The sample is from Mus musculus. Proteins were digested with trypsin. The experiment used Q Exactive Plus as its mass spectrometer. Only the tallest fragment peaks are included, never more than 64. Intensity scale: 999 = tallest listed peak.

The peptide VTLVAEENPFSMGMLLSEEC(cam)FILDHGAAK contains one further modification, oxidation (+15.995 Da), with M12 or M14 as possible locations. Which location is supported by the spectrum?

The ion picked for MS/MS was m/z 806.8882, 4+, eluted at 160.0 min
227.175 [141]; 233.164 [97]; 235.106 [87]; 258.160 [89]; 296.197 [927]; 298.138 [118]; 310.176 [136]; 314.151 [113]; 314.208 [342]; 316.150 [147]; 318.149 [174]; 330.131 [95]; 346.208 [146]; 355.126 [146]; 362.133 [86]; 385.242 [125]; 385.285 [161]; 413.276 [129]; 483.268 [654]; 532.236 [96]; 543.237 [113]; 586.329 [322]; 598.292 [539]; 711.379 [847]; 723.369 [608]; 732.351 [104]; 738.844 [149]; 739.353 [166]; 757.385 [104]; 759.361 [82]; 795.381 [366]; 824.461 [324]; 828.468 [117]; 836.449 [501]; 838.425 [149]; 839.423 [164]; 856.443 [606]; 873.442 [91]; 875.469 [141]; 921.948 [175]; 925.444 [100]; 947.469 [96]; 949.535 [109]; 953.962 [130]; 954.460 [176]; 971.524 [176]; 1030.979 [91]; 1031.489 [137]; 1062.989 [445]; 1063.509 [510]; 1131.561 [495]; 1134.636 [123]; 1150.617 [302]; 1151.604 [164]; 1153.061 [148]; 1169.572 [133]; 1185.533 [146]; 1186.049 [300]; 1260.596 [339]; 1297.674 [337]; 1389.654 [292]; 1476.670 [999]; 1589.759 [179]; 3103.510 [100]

The ions y16^2+ at 925.444 and y17^2+ at 953.962 fit M14 and not M12. M14 bears the modification, and the peptide is VTLVAEENPFSMGM(ox)LLSEEC(cam)FILDHGAAK.

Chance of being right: 98%
Peak annotations:
346.208,y4
483.268,y5
598.292,y6
711.379,y7
824.461,y8
971.524,y9
1131.561,y10
1260.596,y11
1389.654,y12
1476.670,y13
738.844,y13^2+
1589.759,y14
795.381,y14^2+
925.444,y16^2+
953.962,y17^2+
1062.989,y19^2+
314.208,b3
413.276,b4
856.443,b8
296.197,b3-H2O
838.425,b8-H2O
839.423,b8-NH3
1169.572,b11-H2O
227.175,internal LL
235.106,internal FS
318.149,internal GM(ox)L
330.131,internal AEE
385.242,internal TLVA
954.460,y17^2+ isotope
Likely interfering peptide: DSIFSNLIGQLDYK, 2+, precursor 806.91. Ions: y2 310.176, b3 316.150, y6 723.369, y7 836.449, y8 949.535, y10 1150.617, y11 1297.674